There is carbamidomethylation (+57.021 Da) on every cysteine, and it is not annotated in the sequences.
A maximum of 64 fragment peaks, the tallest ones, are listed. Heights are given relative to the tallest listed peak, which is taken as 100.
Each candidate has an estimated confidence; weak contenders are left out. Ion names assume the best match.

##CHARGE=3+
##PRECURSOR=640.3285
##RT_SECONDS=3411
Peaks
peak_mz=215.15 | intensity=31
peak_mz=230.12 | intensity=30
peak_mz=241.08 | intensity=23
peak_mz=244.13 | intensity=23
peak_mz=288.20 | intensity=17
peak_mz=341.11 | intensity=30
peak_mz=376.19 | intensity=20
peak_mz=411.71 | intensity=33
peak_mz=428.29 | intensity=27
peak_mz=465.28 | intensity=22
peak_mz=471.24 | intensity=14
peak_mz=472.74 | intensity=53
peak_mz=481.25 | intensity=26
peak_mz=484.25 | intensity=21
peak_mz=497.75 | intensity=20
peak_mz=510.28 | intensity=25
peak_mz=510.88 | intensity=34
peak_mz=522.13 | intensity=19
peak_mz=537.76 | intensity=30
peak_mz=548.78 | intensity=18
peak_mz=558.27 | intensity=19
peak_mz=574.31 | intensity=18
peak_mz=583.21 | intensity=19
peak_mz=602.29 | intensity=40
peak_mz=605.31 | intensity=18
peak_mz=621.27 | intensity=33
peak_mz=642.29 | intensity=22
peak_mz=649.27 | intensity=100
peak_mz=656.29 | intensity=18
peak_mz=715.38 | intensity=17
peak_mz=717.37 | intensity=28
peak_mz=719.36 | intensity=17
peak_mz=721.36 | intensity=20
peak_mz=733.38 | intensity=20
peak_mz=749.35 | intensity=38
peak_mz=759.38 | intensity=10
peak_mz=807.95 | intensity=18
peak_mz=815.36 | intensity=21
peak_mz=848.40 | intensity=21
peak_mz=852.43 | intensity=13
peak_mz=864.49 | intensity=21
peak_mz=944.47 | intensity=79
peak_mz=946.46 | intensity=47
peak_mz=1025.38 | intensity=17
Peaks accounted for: y5 (649.27), y8 (944.47), y8++ (472.74), b5 (602.29), y9-NH3++ (537.76), b6 (715.38), b4 (471.24)
Proposed peptide: EIVEMILFPVVNEACR
P(correct): 90%
Other possibilities: none
Mods: only the fixed ones
Elemental formula: C85H139N21O25S2
Monoisotopic mass: 1917.9692 Da
Precursor error: -2.9 ppm
Bonds covered: 5 of 15
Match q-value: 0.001
Residues the ladder does not order: E1-E4, L7-F8, P9-V11, N12-R16

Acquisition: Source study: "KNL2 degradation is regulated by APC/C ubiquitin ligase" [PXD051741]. Sample source (organism): Arabidopsis thaliana. Proteolysis was carried out with trypsin. Spectra from maXis.